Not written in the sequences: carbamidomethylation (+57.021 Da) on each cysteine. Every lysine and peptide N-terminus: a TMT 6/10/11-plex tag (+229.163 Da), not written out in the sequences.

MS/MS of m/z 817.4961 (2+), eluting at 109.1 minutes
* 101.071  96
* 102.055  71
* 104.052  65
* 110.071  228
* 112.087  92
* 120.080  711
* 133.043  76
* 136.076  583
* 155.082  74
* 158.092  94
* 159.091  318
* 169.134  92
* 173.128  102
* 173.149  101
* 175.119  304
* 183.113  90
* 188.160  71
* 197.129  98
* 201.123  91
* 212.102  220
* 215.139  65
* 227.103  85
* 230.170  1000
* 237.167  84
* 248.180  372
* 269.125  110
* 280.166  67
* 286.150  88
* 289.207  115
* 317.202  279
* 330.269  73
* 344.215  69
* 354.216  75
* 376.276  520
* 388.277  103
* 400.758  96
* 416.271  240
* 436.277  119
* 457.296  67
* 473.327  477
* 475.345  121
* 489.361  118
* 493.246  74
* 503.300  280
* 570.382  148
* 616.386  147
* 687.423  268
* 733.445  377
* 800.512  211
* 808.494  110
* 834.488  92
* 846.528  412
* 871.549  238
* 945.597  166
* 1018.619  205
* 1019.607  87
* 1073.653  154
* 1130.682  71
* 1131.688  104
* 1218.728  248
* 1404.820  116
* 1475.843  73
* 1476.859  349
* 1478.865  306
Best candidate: SVSIALAFLSLGAR - 0.99
Modifications: only the fixed ones
Elemental formula: C72[13C]4H129N18[15N]O20
Theoretical neutral mass: 1632.9766 Da
Matched intensity: 41%
Bond coverage: 11 of 13
Observed mass: 1632.978 Da
Cleavage: one end was not made by the enzyme
Peaks accounted for:
m/z 175.119: y1
m/z 834.488: y8
m/z 317.202: b1
m/z 416.271: b2
m/z 503.300: b3
m/z 616.386: b4
m/z 687.423: b5
m/z 800.512: b6
m/z 871.549: b7
m/z 1018.619: b8
m/z 1131.688: b9
m/z 1218.728: b10
m/z 158.092: y1-NH3
m/z 286.150: y3-NH3
m/z 289.207: a1
m/z 388.277: a2
m/z 808.494: p-H2O²⁺
m/z 112.087: imm. R-NH3
m/z 120.080: imm. F
m/z 230.170: intact tag

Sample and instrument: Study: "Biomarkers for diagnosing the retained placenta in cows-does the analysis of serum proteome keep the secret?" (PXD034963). Organism of origin: Bos taurus. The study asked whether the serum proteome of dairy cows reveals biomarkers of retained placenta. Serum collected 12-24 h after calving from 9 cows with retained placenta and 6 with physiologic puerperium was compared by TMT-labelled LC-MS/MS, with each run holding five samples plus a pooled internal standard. Conditions of this sample: material: serum; time: 12-24 h after calving; mixed groups: retained placenta and physiologic puerperium samples plus pooled internal standard. Enzyme: trypsin. The data come from Q Exactive.